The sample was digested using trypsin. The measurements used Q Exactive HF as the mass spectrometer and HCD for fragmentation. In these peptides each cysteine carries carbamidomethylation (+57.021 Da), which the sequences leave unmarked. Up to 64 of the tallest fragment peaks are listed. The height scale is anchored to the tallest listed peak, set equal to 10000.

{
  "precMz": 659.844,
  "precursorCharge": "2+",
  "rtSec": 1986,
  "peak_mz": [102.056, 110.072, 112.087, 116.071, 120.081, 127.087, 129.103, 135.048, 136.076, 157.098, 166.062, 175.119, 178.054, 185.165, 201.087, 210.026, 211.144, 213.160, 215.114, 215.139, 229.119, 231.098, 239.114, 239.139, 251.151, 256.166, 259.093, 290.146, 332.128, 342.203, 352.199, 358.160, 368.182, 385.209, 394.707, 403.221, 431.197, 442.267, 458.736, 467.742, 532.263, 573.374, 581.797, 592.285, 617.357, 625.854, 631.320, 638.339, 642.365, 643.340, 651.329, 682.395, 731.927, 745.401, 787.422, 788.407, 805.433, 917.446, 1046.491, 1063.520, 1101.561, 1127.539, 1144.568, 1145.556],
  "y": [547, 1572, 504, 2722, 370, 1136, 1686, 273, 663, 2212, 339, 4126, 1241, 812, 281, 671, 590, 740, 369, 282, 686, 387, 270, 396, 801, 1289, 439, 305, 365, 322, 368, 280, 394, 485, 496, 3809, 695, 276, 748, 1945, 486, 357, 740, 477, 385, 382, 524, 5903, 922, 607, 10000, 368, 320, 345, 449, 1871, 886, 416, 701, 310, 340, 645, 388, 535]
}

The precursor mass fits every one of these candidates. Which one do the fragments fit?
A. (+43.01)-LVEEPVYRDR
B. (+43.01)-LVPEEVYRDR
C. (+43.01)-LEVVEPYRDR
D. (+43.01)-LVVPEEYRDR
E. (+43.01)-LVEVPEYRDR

Best fit: A
Matches (b and y ions) = 12 for A, 8 for B, 7 for C, 8 for D and 10 for E.

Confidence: strong, 85%
Assignments: Imm-E = 102.056, Imm-R-NH3 = 112.087, a1 = 129.103, Imm-Y = 136.076, b1 = 157.098, y1 = 175.119, internal-VE = 229.119, internal-EE-CO = 231.098, b2 = 256.166, internal-EE = 259.093, y2 = 290.146, internal-VEE = 358.160, b3 = 385.209, y6-NH3++ = 394.707, y6++ = 403.221, y7-H2O++ = 458.736, y7++ = 467.742, y8++ = 532.263, y9++ = 581.797, y4-NH3 = 592.285, internal-PVYRD = 631.320, p-NH3++ = 651.329, y6-H2O = 787.422, y6-NH3 = 788.407, y6 = 805.433, y7-NH3 = 917.446, y8-NH3 = 1046.491, y8 = 1063.520, b9-NH3 = 1127.539, b9 = 1144.568, y9-NH3 = 1145.556